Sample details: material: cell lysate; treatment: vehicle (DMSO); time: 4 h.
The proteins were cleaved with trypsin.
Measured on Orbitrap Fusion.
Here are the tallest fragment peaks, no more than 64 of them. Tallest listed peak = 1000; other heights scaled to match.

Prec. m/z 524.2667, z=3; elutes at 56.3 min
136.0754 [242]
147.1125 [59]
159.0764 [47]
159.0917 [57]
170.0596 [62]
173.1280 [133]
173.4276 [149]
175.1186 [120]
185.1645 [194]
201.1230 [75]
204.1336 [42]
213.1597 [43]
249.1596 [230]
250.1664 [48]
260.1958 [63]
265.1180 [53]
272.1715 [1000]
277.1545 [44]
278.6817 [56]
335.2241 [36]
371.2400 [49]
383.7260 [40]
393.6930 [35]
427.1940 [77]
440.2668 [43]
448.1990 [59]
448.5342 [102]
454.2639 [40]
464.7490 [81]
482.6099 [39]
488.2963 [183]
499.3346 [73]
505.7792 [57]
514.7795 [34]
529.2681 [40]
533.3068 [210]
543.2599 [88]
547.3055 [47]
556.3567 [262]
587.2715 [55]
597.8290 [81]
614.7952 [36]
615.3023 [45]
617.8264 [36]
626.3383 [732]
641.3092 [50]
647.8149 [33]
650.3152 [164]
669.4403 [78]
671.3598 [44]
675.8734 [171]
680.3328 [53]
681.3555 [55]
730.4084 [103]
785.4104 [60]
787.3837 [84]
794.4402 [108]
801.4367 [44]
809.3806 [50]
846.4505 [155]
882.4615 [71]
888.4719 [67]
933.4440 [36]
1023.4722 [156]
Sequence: YIKEHN(+0.98)GIEVDPR (confident)
Mods: deamidation on N6; Molecular formula: C69H107N19O23; Share of listed intensity explained: 31%; Cleavages seen: 7 of 12; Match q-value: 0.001; Organism: Enterocloster hominis; Measured neutral mass: 1569.778 Da; Residues the ladder does not order: Y1-I2, K3-H5, G7-I8, V10-D11
Labelled peaks: imm Y 136.0754; y1+ 175.1186; a2+ 249.1596; y2+ 272.1715; b2+ 277.1545; b6++ 393.6930; b9++ 543.2599; y5+ 615.3023; b11-H2O++ 641.3092; y11++ 647.8149; b11++ 650.3152; b5+ 671.3598; y7+ 785.4104